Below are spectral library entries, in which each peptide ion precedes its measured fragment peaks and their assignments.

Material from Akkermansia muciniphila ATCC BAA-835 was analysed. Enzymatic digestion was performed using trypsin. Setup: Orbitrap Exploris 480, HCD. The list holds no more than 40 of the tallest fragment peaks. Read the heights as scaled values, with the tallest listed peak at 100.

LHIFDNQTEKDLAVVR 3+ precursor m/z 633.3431
[1387.724,6] = y12
[1091.491,5]
[1030.591,24] = y9
[929.543,22] = y8
[868.435,5] = b7
[824.440,99] = y14(2+)
[815.928,12] = y14-NH3(2+)
[815.429,9] = y14-H2O(2+)
[800.504,22] = y7
[799.379,5]
[767.898,79] = y13(2+)
[759.385,11] = y13-NH3(2+)
[758.890,7] = y13-H2O(2+)
[720.077,5]
[694.363,25] = y12(2+)
[672.405,34] = y6
[636.850,24] = y11(2+)
[628.341,6] = y11-NH3(2+)
[626.326,5] = b5
[595.648,57] = y15(3+)
[589.648,5]
[557.377,23] = y5
[444.294,14] = y4
[400.756,5] = y7(2+)
[373.257,7] = y3
[364.234,24] = b3
[274.188,5] = y2
[251.150,100] = b2
[234.124,27]
[233.165,10]
[223.155,34] = a2
[178.134,6]
[175.119,18] = y1
[171.149,5]
[166.061,30]
[136.076,6]
[129.102,38]
[120.081,19] = Imm-F
[110.071,27] = Imm-H
[101.071,6] = Imm-Q
Posterior probability: 0.99

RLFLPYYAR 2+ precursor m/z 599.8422
[1096.469,41]
[1042.567,19] = y8
[996.561,11]
[965.435,18]
[929.491,12] = y7
[910.410,36]
[850.412,15]
[843.498,15]
[839.372,27]
[817.441,37]
[790.466,16] = b6
[779.366,15]
[737.319,11]
[730.410,23]
[725.335,13]
[702.416,25]
[669.337,14] = y5
[663.326,15]
[624.241,18]
[591.327,58] = precursor-NH3(2+)
[589.331,100]
[530.345,13] = b4
[502.296,36]
[455.709,11]
[441.714,17]
[438.176,10]
[431.261,31]
[414.235,12]
[318.177,42]
[301.150,20]
[247.075,30]
[243.109,10]
[219.080,12]
[204.134,24]
[201.123,23]
[175.119,24] = y1
[136.076,24] = Imm-Y
[129.102,22]
[110.071,23]
[104.053,59]
Posterior probability: 0.99

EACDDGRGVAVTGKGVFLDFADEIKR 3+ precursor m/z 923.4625
[1409.745,51] = y12
[1359.633,12] = b14
[1352.720,16] = y11
[1253.654,100] = y10
[1248.566,18]
[1231.546,28] = b13
[1174.518,37] = b12
[1113.019,17]
[1106.582,67] = y9
[1073.470,58] = b11
[1055.459,15] = b11-H2O
[993.501,85] = y8
[974.401,25] = b10
[945.957,24] = b19(2+)
[917.461,55] = precursor-H2O(3+)
[903.352,19]
[888.449,13] = b18(2+)
[878.474,60] = y7
[874.445,14]
[848.455,13] = y15(2+)
[831.903,13] = b17(2+)
[818.413,13]
[784.425,22]
[769.419,13] = y13(2+)
[758.363,46] = b16(2+)
[745.740,12]
[744.368,34]
[731.405,26] = y6
[708.831,62] = b15(2+)
[699.825,26] = b15-H2O(2+)
[660.370,15] = y5
[590.330,12]
[545.341,34] = y4
[287.172,16] = int. TGK
[186.124,28] = int. GK
[175.119,32] = y1
[129.102,86]
[120.081,14] = Imm-F
[102.685,14]
[102.647,23]
Posterior probability: 0.99